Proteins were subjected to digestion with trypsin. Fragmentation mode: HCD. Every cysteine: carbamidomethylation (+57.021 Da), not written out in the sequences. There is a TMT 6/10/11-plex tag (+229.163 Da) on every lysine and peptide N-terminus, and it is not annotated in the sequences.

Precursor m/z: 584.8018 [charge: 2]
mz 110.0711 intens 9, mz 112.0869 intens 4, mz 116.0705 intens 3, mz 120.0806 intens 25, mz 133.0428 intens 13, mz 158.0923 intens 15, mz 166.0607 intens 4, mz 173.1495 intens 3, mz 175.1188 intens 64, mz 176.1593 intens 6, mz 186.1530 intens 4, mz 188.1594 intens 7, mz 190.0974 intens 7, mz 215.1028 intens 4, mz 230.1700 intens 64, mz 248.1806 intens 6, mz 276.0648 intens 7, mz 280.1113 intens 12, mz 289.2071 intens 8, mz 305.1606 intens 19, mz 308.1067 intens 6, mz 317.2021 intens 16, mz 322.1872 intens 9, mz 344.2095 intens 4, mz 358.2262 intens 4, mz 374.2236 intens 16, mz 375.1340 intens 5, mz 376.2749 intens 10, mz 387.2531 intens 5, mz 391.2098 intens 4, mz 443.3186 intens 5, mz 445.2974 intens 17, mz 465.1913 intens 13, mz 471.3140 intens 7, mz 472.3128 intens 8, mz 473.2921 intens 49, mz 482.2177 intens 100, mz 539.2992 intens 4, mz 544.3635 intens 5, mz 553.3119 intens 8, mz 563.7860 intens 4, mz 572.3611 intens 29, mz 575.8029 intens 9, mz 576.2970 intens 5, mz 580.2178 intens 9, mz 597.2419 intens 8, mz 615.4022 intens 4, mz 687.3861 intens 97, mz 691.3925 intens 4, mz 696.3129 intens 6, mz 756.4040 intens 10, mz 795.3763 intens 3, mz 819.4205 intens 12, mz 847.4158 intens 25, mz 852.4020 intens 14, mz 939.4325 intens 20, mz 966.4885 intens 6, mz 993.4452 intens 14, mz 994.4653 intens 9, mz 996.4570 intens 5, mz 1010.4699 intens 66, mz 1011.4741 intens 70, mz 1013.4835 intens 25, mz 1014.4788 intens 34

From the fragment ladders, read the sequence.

The uncharged mass of the precursor at m/z 584.8018 (2+) is 1167.589 Da.

Start at 19.018 (water plus a proton) and follow the y series from the C-terminus:
y1 175.1188: +156.1010 = R
y2 322.1872: +147.0684 = F
y3 482.2177: +160.0305 = C(+57.02)
y4 597.2419: +115.0242 = D
y5 696.3129: +99.0710 = V
y6 795.3763: +99.0634 = V
y7 852.4020: +57.0257 = G
Delta (MH+ - last y): 316.19 = S with the terminal +229.16

Reading the b ions from the N-terminus, with a proton (1.007) as the start:
b1 317.2021: +316.1948 = S with the terminal +229.16
b2 374.2236: +57.0215 = G
b3 473.2921: +99.0685 = V
b4 572.3611: +99.0690 = V
b5 687.3861: +115.0250 = D
b6 847.4158: +160.0297 = C(+57.02)
The gap from the last b ion to the whole peptide (MH+, less water) is 303.17, which corresponds to maybe F + R; order not shown

The peptide comes out as SGVVDCFR, calculated mass 1167.591 Da.

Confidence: 99%
Ion assignments: 112.09 = R-17 immonium | 120.08 = F immonium | 133.04 = C(cam) immonium | 158.09 = y1-17 | 175.12 = y1 | 215.10 = internal VD | 230.17 = whole tag | 276.06 = internal DC | 280.11 = internal CF-28 | 289.21 = a1 | 305.16 = y2-17 | 308.11 = internal CF | 317.20 = b1 | 322.19 = y2 | 374.22 = b2 | 375.13 = internal VDC | 445.30 = a3 | 465.19 = y3-17 | 473.29 = b3 | 482.22 = y3 | 544.36 = a4 | 572.36 = b4 | 575.80 = precursor-18(2+) | 580.22 = y4-17 | 597.24 = y4 | 687.39 = b5 | 696.31 = y5 | 795.38 = y6 | 819.42 = a6 | 847.42 = b6 | 852.40 = y7